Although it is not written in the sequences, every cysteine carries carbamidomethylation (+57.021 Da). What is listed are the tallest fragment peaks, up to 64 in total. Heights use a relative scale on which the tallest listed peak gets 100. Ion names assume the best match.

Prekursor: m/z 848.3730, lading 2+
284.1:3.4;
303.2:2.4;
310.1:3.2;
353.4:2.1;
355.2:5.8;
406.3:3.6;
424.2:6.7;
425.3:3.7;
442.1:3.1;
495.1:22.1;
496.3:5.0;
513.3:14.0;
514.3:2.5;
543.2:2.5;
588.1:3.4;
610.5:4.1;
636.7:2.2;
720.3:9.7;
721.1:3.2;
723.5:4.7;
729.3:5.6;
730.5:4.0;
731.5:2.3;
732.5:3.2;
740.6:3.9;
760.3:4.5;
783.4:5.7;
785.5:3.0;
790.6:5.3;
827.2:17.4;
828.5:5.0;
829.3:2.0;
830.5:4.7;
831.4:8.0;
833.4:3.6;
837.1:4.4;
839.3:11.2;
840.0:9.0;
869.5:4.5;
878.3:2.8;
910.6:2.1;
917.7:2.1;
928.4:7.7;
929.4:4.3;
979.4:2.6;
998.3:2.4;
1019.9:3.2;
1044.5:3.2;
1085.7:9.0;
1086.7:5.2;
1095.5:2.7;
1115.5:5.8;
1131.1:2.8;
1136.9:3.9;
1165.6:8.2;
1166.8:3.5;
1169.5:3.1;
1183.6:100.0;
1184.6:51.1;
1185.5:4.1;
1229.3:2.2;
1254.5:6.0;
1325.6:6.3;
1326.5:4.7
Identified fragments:
827.2	y7
928.4	y8 +T
1183.6	y11 +PSA
1254.5	y12 +A
1325.6	y13 +A
442.1	b5
513.3	b6 +A
869.5	b10
729.3	y7-H3PO4
830.5	y8-H3PO4
910.6	y8-H2O
1085.7	y11-H3PO4
1165.6	y11-H2O
720.3	y15-H3PO4(2+)
424.2	b5-H2O
1095.5	b12-H2O
495.1	b6-H2O or y10-H3PO4(2+)
839.3	prec-H2O(2+)
514.3	b6+i
929.4	y8+i
1166.8	y11-H2O+i
1184.6	y11+i
Suggested sequence: SAPDAAPSATPFSGS[+79.9663]PR
Certainty: 0.70
Alternative assignments: SAPDAAPSATPFS[+79.9663]GSPR 0.30
The fragments leave the site open.
Precursor neutral mass: 1694.731 Da

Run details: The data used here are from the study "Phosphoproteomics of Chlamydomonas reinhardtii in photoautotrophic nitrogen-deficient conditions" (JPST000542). Sample details: organism: Chlamydomonas reinhardtii; material: cells; genotype: tar1-1 mutant; medium: photoautotrophic, nitrogen-deficient, air with 5% CO2. Digestion was done with trypsin. The spectra were recorded on LTQ Orbitrap. Fragments were measured at unit resolution, so match them within 0.5 m/z.